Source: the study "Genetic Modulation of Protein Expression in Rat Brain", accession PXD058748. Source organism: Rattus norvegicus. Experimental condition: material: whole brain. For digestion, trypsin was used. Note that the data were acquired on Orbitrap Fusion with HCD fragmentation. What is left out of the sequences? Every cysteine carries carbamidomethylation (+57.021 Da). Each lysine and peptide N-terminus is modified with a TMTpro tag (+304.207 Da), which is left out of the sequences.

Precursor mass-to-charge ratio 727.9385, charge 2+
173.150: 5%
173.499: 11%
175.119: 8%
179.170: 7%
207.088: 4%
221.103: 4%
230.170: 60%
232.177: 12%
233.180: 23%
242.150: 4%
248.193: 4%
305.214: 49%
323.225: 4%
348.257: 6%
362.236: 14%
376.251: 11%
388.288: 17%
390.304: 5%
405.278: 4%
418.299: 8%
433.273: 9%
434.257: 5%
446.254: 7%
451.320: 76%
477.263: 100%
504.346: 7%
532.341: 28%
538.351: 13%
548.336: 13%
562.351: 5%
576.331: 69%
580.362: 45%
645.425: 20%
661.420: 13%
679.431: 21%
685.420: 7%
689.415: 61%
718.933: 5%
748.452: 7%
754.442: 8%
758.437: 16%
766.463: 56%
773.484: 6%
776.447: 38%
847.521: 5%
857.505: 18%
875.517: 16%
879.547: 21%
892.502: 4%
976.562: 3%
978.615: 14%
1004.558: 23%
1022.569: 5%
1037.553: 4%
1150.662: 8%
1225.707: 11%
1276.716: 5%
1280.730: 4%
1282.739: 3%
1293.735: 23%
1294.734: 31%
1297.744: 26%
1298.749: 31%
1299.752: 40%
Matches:
* GDVISVEK - almost certain
Modifications: only the fixed ones
Chemical formula: C52[13C]14H113N11[15N]4O20
Theoretical neutral mass: 1453.8637 Da
Intensity explained: 58%
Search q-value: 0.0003
Source protein: Integrin-linked kinase-associated serine/threonine phosphatase 2C (Ilkap, Q9Z1Z6)
Protein positions: 178-185
Species: Rattus norvegicus
Residues whose order the peaks leave open: none
Ion assignments: 477.263 = b(2); 451.320 = y(1); 576.331 = b(3); 689.415 = b(4); 766.463 = y(4); 305.214 = intact tag; 580.362 = y(2); 776.447 = b(5); 1004.558 = b(7); 679.431 = y(3); 879.547 = y(5); 857.505 = b(6)-H2O; 875.517 = b(6); 758.437 = b(5)-H2O; 362.236 = b(1); 978.615 = y(6); 661.420 = y(3)-H2O; 548.336 = a(3); 748.452 = y(4)-H2O; 562.351 = y(2)-H2O; 718.933 = p-H2O++; 847.521 = a(6); 976.562 = a(7)